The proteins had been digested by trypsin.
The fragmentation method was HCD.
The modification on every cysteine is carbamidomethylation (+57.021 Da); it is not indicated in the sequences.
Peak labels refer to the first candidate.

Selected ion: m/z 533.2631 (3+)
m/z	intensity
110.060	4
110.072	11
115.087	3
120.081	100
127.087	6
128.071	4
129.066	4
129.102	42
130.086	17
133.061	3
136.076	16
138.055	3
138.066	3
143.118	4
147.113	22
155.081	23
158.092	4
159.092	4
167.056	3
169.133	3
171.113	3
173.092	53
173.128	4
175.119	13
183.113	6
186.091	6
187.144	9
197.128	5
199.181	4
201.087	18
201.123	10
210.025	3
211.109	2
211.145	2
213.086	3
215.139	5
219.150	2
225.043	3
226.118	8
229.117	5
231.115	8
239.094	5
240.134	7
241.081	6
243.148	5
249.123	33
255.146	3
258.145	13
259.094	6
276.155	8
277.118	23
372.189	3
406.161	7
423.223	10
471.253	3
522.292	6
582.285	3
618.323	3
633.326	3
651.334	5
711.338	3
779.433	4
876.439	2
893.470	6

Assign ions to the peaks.
120.081 immonium F, 129.102 y1-18, 130.086 y1-17, 147.113 y1, 173.092 a2, 201.087 b2, 201.123 internal-EV-28, 211.109 internal-EV-18, 229.117 internal-EV, 241.081 internal-EE-18, 249.123 internal-EF-28, 258.145 y2-18, 259.094 internal-EE, 276.155 y2, 277.118 internal-EF, 372.189 internal-NKE, 406.161 internal-EFE, 423.223 y3, 471.253 internal-EVNK, 522.292 y4, 633.326 y5-18, 651.334 y5, 779.433 y6, 876.439 y7-17, 893.470 y7

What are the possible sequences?
  AEFEEVNKEVFEK (0.99)

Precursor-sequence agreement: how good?
The theoretical value, m/z 533.2630, yields a relative error of +0.2 ppm.

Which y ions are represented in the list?
y1, y2, y3, y4, y5, y6 and y7.